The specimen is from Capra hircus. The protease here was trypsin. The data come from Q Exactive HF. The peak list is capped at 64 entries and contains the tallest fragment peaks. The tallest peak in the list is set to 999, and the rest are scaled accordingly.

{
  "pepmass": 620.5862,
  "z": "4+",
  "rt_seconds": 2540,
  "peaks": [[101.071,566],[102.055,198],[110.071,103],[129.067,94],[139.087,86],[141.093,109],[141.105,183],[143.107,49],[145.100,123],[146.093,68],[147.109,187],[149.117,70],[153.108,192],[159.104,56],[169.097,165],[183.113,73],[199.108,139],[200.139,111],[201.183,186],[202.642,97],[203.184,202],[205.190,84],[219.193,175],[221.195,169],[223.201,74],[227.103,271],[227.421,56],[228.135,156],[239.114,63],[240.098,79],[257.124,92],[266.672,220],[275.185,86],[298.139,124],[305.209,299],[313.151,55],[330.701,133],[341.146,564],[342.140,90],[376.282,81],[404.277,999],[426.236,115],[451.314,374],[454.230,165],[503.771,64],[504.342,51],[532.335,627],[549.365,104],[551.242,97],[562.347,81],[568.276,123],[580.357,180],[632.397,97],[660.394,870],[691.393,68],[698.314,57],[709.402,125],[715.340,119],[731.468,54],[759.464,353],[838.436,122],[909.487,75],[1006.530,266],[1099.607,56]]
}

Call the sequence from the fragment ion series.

The neutral mass of the precursor (m/z 620.5862, 4+) is 2478.316 Da.

From a start of water plus a proton (19.018), the y ions read from the C-terminal end:
y1 451.314: +432.296 = K(+304.21)
y2 580.357: +129.043 = E
y3 709.402: +129.045 = E
y4 838.436: +129.034 = E
y5 909.487: +71.051 = A
y6 1006.530: +97.043 = P
Whole peptide (MH+) minus the last y ion: 1472.79 = a gap that this step does not resolve

Reading the b ions from the N-terminus, with a proton (1.007) as the start:
b1 404.277: +403.270 = V with the terminal +304.21
b2 532.335: +128.058 = Q
b3 660.394: +128.059 = Q
b4 759.464: +99.070 = V
b(n) 1099.607: +340.143 = a gap that this step does not resolve

Across the two ladders, b 1099.607 to the complement of y 1006.530: 374.19 = a gap that this step does not resolve

So far the sequence reads (itraq8)-VQQV<340.143><374.19>PAEEEK(itraq8), with masses in place of the unread parts.

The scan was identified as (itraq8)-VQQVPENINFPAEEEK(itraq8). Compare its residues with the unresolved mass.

Gap 340.143 -> PEN (340.138)
Gap 374.19 -> INF (374.195)
The peptide's calculated mass is 2478.322 Da.

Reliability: secure
Ions assigned: [(101.071, "imm(Q)"), (102.055, "imm(E)"), (169.097, "internal-PA"), (199.108, "internal-PE-CO"), (200.139, "internal-QV-CO"), (227.103, "internal-PE"), (228.135, "internal-QV"), (257.124, "internal-QQ"), (298.139, "internal-PAE"), (305.209, "intact tag"), (341.146, "internal-PEN"), (376.282, "a1"), (404.277, "b1"), (451.314, "y1"), (454.230, "internal-QVPE"), (503.771, "y6++"), (504.342, "a2"), (532.335, "b2"), (562.347, "y2-H2O"), (580.357, "y2"), (632.397, "a3"), (660.394, "b3"), (691.393, "y3-H2O"), (709.402, "y3"), (715.340, "internal-PENINF"), (731.468, "a4"), (759.464, "b4"), (838.436, "y4"), (909.487, "y5"), (1006.530, "y6"), (1099.607, "b7")]